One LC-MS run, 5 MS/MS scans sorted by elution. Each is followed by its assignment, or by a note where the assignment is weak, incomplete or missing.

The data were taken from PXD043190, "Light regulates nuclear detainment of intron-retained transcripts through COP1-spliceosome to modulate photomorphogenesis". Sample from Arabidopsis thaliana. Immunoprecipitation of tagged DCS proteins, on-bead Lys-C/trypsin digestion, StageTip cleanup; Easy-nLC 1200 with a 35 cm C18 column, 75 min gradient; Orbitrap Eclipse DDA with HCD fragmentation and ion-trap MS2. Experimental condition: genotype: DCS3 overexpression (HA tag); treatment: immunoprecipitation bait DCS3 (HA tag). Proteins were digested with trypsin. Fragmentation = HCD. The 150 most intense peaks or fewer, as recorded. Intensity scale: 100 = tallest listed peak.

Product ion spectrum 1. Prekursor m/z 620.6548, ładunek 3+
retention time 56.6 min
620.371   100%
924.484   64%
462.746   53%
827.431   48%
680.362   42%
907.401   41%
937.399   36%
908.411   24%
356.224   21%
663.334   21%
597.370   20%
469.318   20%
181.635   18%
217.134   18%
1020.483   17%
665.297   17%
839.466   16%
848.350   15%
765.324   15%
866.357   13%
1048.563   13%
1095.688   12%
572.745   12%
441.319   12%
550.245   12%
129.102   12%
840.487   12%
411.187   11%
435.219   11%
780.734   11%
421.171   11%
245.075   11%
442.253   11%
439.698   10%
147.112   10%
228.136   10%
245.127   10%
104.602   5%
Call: KGAVLQNQLDELDNSSK as its M+1 isotope
Match confidence: 99%
Modified residues: none
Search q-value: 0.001
Matched peaks: y8 907.401; y8 M+1 908.411; b4 356.224; y6 663.334; b6 597.370; b5 469.318; y9 1020.483; b8 839.466; a5 441.319; y5 550.245; y1-H2O 129.102; y4 435.219; y1 147.112; GAV internal 228.136

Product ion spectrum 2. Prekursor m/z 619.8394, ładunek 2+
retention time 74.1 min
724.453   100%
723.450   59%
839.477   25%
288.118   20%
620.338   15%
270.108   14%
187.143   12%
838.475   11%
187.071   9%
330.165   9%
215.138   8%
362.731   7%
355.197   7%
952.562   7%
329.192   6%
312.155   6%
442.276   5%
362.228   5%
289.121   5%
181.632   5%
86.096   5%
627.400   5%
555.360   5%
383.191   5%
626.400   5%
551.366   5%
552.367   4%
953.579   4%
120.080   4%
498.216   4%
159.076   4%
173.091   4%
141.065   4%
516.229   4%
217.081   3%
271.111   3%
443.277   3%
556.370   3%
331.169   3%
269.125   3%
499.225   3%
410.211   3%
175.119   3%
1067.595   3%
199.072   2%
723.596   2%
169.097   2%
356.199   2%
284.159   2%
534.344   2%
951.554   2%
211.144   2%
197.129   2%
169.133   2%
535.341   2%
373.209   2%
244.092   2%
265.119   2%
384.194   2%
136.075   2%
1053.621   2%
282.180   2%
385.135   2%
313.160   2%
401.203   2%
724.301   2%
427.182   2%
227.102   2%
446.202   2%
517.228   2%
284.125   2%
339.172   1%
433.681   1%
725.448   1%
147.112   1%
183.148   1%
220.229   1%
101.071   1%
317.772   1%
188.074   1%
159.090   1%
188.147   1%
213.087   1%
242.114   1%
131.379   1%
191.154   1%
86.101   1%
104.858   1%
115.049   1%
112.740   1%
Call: ADTLDPALLRPG
Match confidence: 99%
Modified residues: none
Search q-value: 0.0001
Cleavage: one end was not made by the enzyme
Matched peaks: y7 723.450; b3 288.118; b3-H2O 270.108; y8 838.475; b2 187.071; DTL internal 330.165; y3 329.192; DTL-H2O internal 312.155; y4 442.276; y7++ 362.228; b3 M+1 289.121; L/I immonium 86.096; y5 555.360; b4-H2O 383.191; y6 626.400; PALLR internal 551.366; b5-H2O 498.216; a2 159.076; y2 173.091; b5 516.229; b3-H2O M+1 271.111; y4 M+1 443.277; DTL internal M+1 331.169; y9 951.554; a4 373.209; b4-H2O M+1 384.194; PAL internal 282.180; DTL-H2O internal M+1 313.160; b4 401.203; b5 M+1 517.228; DPA internal 284.125; b2 M+1 188.074

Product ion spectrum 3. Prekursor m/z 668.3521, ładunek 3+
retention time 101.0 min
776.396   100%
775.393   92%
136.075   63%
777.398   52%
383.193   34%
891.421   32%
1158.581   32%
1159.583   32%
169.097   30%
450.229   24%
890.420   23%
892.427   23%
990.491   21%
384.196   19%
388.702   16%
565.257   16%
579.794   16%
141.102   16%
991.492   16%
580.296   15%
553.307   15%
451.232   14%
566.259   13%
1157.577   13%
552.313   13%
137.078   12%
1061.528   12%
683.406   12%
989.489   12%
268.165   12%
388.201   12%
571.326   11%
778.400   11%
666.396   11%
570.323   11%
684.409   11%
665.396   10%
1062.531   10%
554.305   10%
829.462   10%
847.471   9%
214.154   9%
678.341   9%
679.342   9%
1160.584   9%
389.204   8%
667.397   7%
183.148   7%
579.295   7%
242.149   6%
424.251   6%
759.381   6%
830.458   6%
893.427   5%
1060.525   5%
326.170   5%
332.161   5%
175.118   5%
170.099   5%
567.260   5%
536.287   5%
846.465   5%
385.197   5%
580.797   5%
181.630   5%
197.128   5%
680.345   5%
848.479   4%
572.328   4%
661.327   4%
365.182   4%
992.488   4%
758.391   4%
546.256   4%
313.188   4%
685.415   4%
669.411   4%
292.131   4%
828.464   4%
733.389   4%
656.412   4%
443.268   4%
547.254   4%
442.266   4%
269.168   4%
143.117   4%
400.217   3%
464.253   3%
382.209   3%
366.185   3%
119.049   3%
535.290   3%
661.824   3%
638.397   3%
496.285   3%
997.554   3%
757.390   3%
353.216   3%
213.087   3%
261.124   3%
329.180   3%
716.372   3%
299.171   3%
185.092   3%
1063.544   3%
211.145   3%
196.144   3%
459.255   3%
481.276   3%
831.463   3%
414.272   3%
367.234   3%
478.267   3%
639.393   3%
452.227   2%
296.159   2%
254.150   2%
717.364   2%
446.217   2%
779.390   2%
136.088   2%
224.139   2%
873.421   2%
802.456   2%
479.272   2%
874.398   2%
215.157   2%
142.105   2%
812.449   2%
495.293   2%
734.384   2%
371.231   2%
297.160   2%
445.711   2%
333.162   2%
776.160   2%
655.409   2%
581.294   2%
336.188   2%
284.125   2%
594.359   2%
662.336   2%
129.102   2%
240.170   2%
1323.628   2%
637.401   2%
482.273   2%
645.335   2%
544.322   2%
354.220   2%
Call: QISALGIYPAVDPLDSTSR
Match confidence: 75%
Also possible: other - 25%
Matched peaks: y7 775.393; Y immonium 136.075; b4-NH3 383.193; PA internal 169.097; y4 450.229; y8 890.420; b4-NH3 M+1 384.196; y5 565.257; PA-CO internal 141.102; y4 M+1 451.232; y11 1157.577; b6-H2O 552.313; Y immonium M+1 137.078; b7 683.406; y9 989.489; PAV internal 268.165; y7++ 388.201; b6 570.323; b7 M+1 684.409; b7-H2O 665.396; a2 214.154; y6 678.341; PL-CO internal 183.148; y11++ 579.295; b2 242.149; y10 1060.525; DPL internal 326.170; YPA internal 332.161; y1 175.118; PA internal M+1 170.099; b8 846.465; b4-NH3 M+2 385.197; b7 M+2 685.415; b8-H2O 828.464; PAV internal M+1 269.168; b4 400.217; b4-H2O 382.209; DP internal 213.087; YP internal 261.124; b3 329.180; DP-CO internal 185.092; PL internal 211.145; y13++ 717.364; y8++ M+1 446.217; b2-H2O 224.139; a2 M+1 215.157; PA-CO internal M+1 142.105; b5-H2O 495.293; y8++ 445.711; YPA internal M+1 333.162; a7 655.409

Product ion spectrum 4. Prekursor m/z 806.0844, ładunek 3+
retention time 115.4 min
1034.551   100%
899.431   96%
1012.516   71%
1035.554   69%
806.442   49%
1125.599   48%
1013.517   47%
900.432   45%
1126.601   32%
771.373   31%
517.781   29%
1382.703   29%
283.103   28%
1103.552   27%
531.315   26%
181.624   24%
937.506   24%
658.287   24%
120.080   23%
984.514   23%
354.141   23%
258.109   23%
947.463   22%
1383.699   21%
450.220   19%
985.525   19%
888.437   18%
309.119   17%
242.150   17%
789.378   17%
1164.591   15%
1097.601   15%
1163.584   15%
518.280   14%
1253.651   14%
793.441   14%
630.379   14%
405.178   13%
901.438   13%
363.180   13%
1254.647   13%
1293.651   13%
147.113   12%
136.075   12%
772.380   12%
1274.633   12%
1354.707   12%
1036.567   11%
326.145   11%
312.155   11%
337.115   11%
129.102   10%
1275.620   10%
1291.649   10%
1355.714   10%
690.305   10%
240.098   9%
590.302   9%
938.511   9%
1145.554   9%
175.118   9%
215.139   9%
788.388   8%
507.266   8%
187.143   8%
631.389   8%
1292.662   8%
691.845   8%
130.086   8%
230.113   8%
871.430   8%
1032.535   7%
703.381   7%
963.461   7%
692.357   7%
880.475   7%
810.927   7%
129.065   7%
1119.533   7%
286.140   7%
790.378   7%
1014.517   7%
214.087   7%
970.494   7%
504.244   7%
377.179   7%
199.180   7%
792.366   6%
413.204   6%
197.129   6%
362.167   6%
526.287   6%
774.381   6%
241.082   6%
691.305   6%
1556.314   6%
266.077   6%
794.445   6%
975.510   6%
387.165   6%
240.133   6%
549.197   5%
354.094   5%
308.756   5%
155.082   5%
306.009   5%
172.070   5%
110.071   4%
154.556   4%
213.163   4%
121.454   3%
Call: unidentified

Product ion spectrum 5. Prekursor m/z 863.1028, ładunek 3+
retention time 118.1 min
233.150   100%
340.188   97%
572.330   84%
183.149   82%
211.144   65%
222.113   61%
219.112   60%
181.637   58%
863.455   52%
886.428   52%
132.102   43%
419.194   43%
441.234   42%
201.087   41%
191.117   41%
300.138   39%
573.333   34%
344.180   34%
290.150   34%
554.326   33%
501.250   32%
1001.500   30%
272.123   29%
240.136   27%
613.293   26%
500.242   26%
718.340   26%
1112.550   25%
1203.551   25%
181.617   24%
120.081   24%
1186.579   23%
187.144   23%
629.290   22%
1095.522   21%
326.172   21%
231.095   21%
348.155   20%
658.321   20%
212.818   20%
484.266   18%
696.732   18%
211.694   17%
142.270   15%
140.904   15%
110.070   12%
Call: AFAEALDSVPMALAENSGLQPIETL
Match confidence: 90%
Modified residues: none
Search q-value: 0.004
Cleavage: one end was not made by the enzyme
Matched peaks: y2 233.150; PIE internal 340.188; y5 572.330; b2 219.112; b9-H2O 886.428; y1 132.102; b4 419.194; PIET internal 441.234; a2 191.117; PMA internal 300.138; y5 M+1 573.333; y3-H2O 344.180; b3 290.150; y5-H2O 554.326; b10 1001.500; AEA internal 272.123; b7 718.340; F immonium 120.081; FAE internal 348.155